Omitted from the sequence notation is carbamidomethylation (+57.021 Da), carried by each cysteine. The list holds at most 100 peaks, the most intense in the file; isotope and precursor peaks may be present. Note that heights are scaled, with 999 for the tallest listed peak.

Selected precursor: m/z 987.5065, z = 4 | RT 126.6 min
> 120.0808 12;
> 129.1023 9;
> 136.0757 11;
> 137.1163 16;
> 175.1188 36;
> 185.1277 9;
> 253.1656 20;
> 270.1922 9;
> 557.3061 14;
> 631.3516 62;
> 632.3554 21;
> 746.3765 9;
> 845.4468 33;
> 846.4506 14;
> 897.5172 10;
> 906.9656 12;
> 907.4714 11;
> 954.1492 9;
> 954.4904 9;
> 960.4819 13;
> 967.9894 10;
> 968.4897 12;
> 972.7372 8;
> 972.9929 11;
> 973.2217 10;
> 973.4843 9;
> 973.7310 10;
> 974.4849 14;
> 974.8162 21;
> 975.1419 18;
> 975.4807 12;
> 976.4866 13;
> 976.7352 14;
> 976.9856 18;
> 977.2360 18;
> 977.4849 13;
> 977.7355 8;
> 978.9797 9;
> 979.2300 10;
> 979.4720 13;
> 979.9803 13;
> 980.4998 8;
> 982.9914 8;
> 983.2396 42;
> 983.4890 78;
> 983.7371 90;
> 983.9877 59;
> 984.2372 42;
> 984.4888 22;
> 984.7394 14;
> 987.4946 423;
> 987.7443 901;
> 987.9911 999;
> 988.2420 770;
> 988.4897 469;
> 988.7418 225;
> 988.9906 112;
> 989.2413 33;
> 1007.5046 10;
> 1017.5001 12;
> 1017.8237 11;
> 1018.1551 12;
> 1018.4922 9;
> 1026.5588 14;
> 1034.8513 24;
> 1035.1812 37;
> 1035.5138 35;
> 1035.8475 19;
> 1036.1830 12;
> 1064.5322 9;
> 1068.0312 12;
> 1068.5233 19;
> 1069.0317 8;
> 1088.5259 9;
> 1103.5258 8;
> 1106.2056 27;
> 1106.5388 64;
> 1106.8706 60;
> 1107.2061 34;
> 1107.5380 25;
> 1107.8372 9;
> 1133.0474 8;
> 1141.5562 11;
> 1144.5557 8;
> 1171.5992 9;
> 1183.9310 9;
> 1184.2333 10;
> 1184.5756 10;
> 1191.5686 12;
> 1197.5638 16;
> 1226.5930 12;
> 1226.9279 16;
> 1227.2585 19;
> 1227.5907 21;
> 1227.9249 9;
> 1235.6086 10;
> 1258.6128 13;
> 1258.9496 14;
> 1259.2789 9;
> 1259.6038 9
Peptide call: LREKLQEEMLQREEAENTLQSFRQDVDNASLAR - 99%
Modified residues: none
Molecular formula: C164H272N52O59S
Theoretical neutral mass: 3945.9603 Da
Precursor error: +9.3 ppm
Cleavages seen: 11 of 32
Neutral mass: 3945.997 Da
Order not shown by the fragments: L1-R2, E3-E7, M9-E14, A15-E16, N17-R23, N28-A32
Fragment annotation: imm F = 120.0808 | y1 = 175.1188 | int LA = 185.1277 | b2-NH3 = 253.1656 | b2 = 270.1922 | y6 = 631.3516 | y6 isotope = 632.3554 | y7 = 746.3765 | y8 = 845.4468 | y8 isotope = 846.4506 | b7 = 897.5172 | b14(2+) = 906.9656 | b14(2+) isotope = 907.4714 | y9 = 960.4819 | y17(2+) = 967.9894 | y17(2+) isotope = 968.4897 | y25(3+) = 974.4849 | y25(3+) isotope = 974.8162 | y25(3+) 2nd isotope = 975.1419 | y25(3+) 3rd isotope = 975.4807 | prec-H2O(4+) = 982.9914 | prec-NH3(4+) = 983.2396 | prec-NH3(4+) isotope = 983.4890 | prec-NH3(4+) 2nd isotope = 983.7371 | prec-NH3(4+) 3rd isotope = 983.9877 | prec(4+) = 987.4946 | prec(4+) isotope = 987.7443 | prec(4+) 2nd isotope = 987.9911 | prec(4+) 3rd isotope = 988.2420 | y26(3+) = 1017.5001 | b8 = 1026.5588 | b25(3+) = 1034.8513 | b25(3+) isotope = 1035.1812 | b25(3+) 2nd isotope = 1035.5138 | b25(3+) 3rd isotope = 1035.8475 | y19(2+) = 1068.0312 | y10 = 1088.5259 | b27(3+) = 1106.2056 | b27(3+) isotope = 1106.5388 | b27(3+) 2nd isotope = 1106.8706 | b27(3+) 3rd isotope = 1107.2061 | y31(3+) = 1226.5930 | y31(3+) isotope = 1226.9279 | y31(3+) 2nd isotope = 1227.2585 | y31(3+) 3rd isotope = 1227.5907

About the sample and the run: Biological source: Homo sapiens. Experimental condition: material: breast tumour tissue (FFPE) spiked with super-SILAC mix. Proteins were proteolysed with trypsin. Fragmented using HCD.